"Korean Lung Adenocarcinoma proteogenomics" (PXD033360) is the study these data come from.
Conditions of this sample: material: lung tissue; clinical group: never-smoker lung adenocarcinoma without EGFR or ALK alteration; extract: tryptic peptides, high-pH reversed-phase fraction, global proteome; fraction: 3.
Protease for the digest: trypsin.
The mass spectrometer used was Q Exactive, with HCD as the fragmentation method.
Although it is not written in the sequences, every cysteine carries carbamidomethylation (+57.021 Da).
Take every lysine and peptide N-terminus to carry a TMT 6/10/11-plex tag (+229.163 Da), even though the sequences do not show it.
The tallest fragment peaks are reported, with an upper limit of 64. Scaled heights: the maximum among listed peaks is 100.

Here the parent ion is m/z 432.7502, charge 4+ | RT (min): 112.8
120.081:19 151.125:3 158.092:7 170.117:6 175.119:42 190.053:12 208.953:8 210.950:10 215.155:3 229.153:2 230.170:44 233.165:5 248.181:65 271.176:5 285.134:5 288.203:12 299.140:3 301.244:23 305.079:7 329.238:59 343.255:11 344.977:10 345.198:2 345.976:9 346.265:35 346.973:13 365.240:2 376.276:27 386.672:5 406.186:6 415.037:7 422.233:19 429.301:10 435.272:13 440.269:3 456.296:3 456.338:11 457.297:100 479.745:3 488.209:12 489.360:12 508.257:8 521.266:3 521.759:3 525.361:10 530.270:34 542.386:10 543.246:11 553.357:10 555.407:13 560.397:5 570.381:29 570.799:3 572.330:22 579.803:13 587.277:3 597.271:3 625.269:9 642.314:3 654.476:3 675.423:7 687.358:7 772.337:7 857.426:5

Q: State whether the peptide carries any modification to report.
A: No modification to report.

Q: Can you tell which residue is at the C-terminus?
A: R = arginine.

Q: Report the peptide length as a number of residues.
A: 12 residues long.

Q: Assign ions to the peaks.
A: y1 +R 175.119, y2 +I 288.203, y3 +F 435.272, y4 +H 572.330, y5 +D 687.358, y6(2+) +R 422.233, y7(2+) +D 479.745, y8(2+) +T 530.270, y9(2+) +V 579.803, b1 +V 329.238, b2 +Q 457.297, b3 +L 570.381, y1-17 158.092, y2-17 271.176, y8-18(2+) 521.266, y8-17(2+) 521.759, y9-18(2+) 570.799, b2-17 440.269, b3-17 553.357, a1 301.244, a2 429.301, a3 542.386, internal HF 285.134, internal TDRD 488.209, immonium F 120.081, cleaved tag 230.170

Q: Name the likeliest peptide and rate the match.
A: VQLVTDRDHFIR
Confidence in the match: secure